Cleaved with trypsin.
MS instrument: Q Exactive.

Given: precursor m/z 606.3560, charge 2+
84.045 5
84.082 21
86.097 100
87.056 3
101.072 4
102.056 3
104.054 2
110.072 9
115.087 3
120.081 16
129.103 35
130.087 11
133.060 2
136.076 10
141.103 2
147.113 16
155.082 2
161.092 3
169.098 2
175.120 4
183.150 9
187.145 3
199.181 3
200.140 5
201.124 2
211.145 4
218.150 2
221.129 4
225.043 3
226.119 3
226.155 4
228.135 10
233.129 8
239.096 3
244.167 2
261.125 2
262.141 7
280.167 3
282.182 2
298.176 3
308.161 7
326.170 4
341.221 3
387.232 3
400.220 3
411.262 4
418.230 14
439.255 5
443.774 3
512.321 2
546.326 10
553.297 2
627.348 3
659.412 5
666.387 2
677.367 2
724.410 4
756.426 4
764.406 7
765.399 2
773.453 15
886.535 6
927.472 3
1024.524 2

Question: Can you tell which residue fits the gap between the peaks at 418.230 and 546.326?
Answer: The observed gap, 128.096, agrees with the residue mass of lysine (K), 128.095.

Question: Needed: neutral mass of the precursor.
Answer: It comes to 1210.697 Da, via (m/z − 1.00728) × 2.

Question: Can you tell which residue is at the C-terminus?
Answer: Lysine [K].

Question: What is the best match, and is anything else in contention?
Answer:
1) [Gln->pyro-Glu]-QTIINIKGVDK 99%

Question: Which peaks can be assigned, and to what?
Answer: 84.045 is a1, 84.082 is K-17 immonium, 86.097 is L/I immonium, 87.056 is N immonium, 101.072 is Q immonium, 129.103 is y1-18, 130.087 is y1-17, 147.113 is y1, 200.140 is int(IN-28), 228.135 is int(IN), 262.141 is y2, 298.176 is a3, 308.161 is b3-18, 326.170 is b3, 341.221 is int(IIN), 387.232 is y7^2, 400.220 is y4-18, 411.262 is a4, 418.230 is y4, 439.255 is b4, 443.774 is y8^2, 546.326 is y5, 553.297 is b5, 659.412 is y6, 666.387 is b6, 756.426 is y7-17, 773.453 is y7, 886.535 is y8

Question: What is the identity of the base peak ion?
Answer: m/z: 86.097 | Ion: L/I immonium | Description: the immonium ion of leucine or isoleucine